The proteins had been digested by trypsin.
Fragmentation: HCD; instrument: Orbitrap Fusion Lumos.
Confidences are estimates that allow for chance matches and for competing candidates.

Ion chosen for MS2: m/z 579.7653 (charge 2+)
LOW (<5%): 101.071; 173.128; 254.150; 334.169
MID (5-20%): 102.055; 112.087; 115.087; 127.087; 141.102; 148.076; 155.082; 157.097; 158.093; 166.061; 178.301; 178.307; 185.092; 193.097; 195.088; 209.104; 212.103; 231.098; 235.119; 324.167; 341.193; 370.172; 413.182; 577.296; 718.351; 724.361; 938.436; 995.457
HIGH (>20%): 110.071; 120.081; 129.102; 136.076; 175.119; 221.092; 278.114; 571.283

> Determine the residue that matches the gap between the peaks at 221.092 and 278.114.
The separation is 57.022, consistent with glycine (G) at residue mass 57.021.

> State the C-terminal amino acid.
Aspartate [D].

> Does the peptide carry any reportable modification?
Negative.

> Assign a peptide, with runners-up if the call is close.
YGGYFPSRPD
Posterior probability: 99%
Runners-up: -

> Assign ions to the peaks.
112.09 → imm. R-NH3
120.08 → imm. F
136.08 → imm. Y
157.10 → internal PS-CO
185.09 → internal PS
193.10 → a2
221.09 → b2
231.10 → y2
278.11 → b3
341.19 → internal PSR
370.17 → y3-NH3
571.28 → y5
718.35 → y6
938.44 → y8
995.46 → y9

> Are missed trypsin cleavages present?
No.